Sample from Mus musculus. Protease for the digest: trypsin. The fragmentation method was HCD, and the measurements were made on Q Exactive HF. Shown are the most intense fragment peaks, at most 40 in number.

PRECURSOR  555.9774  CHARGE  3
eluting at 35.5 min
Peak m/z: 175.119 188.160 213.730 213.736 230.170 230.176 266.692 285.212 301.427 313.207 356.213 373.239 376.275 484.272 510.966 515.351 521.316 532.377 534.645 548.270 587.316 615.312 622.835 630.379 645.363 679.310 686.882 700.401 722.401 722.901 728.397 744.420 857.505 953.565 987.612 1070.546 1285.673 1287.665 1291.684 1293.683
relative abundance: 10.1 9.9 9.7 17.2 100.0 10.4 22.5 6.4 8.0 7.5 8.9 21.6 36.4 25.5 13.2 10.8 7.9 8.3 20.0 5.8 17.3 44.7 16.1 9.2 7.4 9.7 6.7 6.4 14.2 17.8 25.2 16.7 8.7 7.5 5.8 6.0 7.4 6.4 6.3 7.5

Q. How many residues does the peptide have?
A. 10 residues long.

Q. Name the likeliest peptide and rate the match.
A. (+229.16)-M(+15.99)NGMLLNDRK(+229.16)
Confidence in the match: confident

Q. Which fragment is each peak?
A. 230.170 is tag ion, 266.692 is y2(2+), 376.275 is y1, 484.272 is b3-CH4SO, 515.351 is y2-NH3, 532.377 is y2, 534.645 is precursor-CH4SO(3+), 548.270 is b3, 615.312 is b4-CH4SO, 630.379 is y3-NH3, 645.363 is y9(2+), 679.310 is b4, 728.397 is b5-CH4SO, 744.420 is y4-NH3, 857.505 is y5-NH3, 987.612 is y6, 1070.546 is b8-CH4SO